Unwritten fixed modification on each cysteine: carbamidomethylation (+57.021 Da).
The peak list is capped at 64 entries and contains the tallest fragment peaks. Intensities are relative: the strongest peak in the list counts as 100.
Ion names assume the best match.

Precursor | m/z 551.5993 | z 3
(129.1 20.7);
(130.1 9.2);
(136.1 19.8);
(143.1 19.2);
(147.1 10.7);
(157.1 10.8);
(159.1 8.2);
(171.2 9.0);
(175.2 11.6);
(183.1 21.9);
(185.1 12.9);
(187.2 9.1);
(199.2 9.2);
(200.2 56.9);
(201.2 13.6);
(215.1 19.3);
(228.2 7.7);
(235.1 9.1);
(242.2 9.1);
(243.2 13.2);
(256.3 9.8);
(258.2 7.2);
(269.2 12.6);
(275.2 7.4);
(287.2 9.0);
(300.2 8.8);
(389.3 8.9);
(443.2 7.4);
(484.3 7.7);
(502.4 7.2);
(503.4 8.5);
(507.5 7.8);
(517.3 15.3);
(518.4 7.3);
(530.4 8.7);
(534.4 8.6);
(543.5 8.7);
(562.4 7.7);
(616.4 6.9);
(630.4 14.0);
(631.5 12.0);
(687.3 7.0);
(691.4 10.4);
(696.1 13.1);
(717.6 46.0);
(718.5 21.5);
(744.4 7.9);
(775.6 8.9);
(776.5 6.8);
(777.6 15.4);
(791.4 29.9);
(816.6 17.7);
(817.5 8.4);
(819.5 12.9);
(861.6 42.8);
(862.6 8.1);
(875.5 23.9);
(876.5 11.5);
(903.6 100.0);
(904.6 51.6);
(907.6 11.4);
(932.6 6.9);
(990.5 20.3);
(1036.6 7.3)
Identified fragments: Imm-Y = 136.1; y1-H2O+ = 157.1; y1+ = 175.2; a2+ = 235.1; y4+ = 530.4; b9++ = 562.4; y11++ = 696.1; y6+ = 744.4; y12++ = 777.6; y7+ = 907.6; y8+ = 1036.6
Best match: VYCGHEYTIQNLR (90%)
Modifications: only the fixed ones
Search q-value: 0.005
Source protein: hydroxyacylglutathione hydrolase (A0A913Y3I7)

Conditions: Organism(s): Exaiptasia diaphana. Conditions of this sample: material: host tissue fraction (symbionts removed). The protein sample was treated with trypsin for digestion. Spectra from Orbitrap Fusion Lumos, fragmentation method HCD. Low-resolution MS/MS; allow 0.5 m/z on fragment masses.